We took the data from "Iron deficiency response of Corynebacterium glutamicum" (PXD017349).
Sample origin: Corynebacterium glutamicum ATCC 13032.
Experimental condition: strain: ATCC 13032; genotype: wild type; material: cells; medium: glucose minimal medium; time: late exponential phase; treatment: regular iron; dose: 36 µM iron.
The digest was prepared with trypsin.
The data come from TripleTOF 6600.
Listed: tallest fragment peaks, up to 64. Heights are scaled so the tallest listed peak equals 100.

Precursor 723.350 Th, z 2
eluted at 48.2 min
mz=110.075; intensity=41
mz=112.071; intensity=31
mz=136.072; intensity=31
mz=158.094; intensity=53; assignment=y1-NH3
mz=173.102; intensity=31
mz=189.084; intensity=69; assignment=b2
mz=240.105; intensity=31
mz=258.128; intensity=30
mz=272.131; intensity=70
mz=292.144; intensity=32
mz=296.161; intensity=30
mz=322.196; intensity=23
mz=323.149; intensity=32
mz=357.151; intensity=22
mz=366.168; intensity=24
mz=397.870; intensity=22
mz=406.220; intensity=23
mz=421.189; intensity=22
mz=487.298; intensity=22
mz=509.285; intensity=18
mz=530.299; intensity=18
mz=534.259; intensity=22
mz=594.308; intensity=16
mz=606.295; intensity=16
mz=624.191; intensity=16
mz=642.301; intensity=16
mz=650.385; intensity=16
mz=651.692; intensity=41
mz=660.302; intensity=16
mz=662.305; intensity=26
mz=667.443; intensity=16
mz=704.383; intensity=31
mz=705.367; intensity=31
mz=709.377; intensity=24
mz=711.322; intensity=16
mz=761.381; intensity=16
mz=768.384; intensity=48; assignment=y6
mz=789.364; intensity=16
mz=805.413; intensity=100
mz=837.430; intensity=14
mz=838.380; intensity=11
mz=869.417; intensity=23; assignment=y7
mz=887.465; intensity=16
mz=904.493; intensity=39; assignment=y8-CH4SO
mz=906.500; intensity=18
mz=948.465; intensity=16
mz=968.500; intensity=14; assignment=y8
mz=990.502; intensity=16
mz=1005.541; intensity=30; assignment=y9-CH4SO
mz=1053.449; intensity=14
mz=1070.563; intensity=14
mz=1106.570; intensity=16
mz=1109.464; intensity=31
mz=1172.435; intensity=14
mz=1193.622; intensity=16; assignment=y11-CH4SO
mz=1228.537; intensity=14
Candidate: STSTTVTGIEM(ox)FR
Probability: 90%
Modified residues: oxidation on M11
Calculated mass: 1444.6868 Da
Intensity explained: 20%
Protein match: Elongation factor Tu (tuf, P42439)
Organism: Corynebacterium glutamicum
Observed mass: 1444.685 Da